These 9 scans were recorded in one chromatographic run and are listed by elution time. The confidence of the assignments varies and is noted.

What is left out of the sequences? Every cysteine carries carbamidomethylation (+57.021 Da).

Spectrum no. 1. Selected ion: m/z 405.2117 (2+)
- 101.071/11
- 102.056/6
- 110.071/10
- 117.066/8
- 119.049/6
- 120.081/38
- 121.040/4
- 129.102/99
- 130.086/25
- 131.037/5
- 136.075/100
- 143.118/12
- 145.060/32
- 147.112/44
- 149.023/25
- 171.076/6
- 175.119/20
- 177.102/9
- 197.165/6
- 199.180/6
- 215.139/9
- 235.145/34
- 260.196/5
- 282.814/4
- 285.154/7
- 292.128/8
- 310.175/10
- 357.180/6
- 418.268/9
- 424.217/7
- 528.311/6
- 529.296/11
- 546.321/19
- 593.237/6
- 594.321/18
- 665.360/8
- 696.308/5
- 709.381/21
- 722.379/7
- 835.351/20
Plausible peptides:
* SGAGINYK (0.95)
Marked peaks:
a2 117.066
y1-H2O 129.102
y1-NH3 130.086
immonium Y 136.075
b2 145.060
y1 147.112
int. GIN 285.154
y2 310.175
y3 424.217
y5 594.321
y6 665.360
y7 722.379

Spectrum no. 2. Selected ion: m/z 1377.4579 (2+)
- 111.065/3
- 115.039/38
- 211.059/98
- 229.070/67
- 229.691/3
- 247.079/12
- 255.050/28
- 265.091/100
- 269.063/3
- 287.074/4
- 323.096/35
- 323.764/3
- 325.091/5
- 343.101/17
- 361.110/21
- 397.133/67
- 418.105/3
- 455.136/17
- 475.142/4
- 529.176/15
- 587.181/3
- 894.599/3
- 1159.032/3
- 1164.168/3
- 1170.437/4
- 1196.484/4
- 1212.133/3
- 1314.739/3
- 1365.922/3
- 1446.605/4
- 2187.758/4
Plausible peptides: not identified

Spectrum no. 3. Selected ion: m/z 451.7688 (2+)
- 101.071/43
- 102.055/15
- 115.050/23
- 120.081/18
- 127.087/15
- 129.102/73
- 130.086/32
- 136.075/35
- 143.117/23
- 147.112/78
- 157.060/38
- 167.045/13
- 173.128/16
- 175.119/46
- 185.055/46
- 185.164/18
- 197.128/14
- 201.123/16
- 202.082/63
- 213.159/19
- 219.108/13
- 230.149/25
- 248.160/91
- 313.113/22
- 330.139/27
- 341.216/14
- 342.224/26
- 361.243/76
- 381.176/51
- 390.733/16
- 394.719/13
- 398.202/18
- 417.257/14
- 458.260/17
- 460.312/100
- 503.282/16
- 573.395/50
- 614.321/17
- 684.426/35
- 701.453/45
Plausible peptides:
* SNQIVLTK (0.95)
Marked peaks:
immonium Q 101.071
y1-H2O 129.102
y1-NH3 130.086
y1 147.112
b2-NH3 185.055
int. IV-CO 185.164
b2 202.082
int. IV 213.159
y2-H2O 230.149
y2 248.160
b3-NH3 313.113
b3 330.139
int. QIV 341.216
y6-H2O²⁺ 342.224
y3 361.243
y4 460.312
y5 573.395
y6-NH3 684.426
y6 701.453

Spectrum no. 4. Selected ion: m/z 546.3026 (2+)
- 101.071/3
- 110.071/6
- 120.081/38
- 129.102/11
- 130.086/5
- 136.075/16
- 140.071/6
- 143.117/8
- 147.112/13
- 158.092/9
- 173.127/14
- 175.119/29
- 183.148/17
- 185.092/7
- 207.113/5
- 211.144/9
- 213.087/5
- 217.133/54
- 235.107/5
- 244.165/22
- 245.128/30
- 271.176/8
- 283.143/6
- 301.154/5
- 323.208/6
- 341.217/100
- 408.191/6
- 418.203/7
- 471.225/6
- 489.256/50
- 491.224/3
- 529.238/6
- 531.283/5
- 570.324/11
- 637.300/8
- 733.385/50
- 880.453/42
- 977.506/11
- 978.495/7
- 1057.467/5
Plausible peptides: unknown

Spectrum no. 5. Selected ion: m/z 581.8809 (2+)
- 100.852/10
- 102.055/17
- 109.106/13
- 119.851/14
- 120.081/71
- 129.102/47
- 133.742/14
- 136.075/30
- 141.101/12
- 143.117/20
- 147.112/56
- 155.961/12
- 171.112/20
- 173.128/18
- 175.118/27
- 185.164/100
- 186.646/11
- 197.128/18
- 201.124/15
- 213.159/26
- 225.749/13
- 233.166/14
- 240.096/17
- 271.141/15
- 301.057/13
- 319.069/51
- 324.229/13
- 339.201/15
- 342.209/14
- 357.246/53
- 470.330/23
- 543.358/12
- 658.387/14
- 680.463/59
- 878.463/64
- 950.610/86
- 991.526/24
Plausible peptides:
* LVGNVPILPLK (0.85)
Marked peaks:
y1-H2O 129.102
y1 147.112
a2 185.164
b2 213.159
int. VGN 271.141
int. PIL 324.229
y3 357.246
y4 470.330
y6 680.463
y9 950.610

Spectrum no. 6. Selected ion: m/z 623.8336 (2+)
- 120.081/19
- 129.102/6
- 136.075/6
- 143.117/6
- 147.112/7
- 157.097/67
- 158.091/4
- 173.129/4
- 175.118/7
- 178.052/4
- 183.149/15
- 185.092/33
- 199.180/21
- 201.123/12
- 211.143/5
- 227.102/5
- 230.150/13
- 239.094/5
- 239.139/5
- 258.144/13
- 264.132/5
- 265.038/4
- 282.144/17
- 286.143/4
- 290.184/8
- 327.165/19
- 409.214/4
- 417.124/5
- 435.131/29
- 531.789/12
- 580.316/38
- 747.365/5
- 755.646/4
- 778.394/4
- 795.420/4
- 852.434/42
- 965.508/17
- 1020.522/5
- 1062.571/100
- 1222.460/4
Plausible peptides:
* SPPIGCLLFSR (0.99)
Marked peaks:
immonium F 120.081
a2 157.097
y1-NH3 158.091
y1 175.118
int. PI-CO 183.149
b2 185.092
int. PI 211.143
b3-H2O 264.132
b3 282.144
y3 409.214
y9²⁺ 531.789
y10²⁺ 580.316
y6-NH3 778.394
y6 795.420
y7 852.434
y8 965.508
y9 1062.571

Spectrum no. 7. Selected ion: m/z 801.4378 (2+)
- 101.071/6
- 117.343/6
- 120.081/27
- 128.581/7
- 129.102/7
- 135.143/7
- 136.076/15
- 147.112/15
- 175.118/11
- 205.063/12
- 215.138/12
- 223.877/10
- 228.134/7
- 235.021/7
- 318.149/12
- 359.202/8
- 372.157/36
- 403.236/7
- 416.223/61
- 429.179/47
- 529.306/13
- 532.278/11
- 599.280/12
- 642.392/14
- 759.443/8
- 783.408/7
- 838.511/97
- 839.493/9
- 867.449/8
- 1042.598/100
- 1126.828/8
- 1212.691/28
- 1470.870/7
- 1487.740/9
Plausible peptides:
* ELM[Oxidation]GLGFPVLIGPSR (0.99)
Marked peaks:
immonium F 120.081
y1 175.118
int. M[Oxidation]G 205.063
a2 215.138
int. GLG 228.134
int. LM[Oxidation]G 318.149
y3 359.202
b3-H2O 372.157
y4 416.223
b4-H2O 429.179
y5 529.306
b6-H2O 599.280
y6 642.392
y8 838.511
y10 1042.598

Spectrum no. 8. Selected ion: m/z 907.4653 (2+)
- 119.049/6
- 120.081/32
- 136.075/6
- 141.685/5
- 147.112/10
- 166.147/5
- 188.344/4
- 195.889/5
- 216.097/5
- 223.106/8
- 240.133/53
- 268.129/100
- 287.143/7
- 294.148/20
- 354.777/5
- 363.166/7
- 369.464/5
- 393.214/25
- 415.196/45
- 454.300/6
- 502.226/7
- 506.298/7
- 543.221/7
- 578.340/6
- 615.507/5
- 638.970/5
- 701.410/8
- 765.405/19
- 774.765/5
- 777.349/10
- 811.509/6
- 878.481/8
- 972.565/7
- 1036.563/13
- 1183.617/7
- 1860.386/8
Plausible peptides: none found

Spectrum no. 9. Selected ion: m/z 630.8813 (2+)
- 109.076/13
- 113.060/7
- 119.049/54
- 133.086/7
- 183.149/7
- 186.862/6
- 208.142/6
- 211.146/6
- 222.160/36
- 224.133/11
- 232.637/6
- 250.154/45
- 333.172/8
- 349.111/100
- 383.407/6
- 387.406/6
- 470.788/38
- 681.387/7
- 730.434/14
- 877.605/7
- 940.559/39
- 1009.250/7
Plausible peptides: no reliable match

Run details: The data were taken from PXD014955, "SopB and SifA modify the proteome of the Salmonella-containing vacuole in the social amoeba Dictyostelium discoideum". Organisms in this study: Dictyostelium discoideum and Salmonella enterica subsp. enterica serovar Typhimurium str. 14028S. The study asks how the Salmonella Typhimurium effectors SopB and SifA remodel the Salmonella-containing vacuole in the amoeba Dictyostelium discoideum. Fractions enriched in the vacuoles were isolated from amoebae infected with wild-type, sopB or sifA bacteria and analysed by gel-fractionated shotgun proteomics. Recorded for this sample: fraction: gel slice 4. Enzymatic digestion was performed using trypsin. The peptide ions were fragmented by HCD; the mass spectrometer was Q Exactive.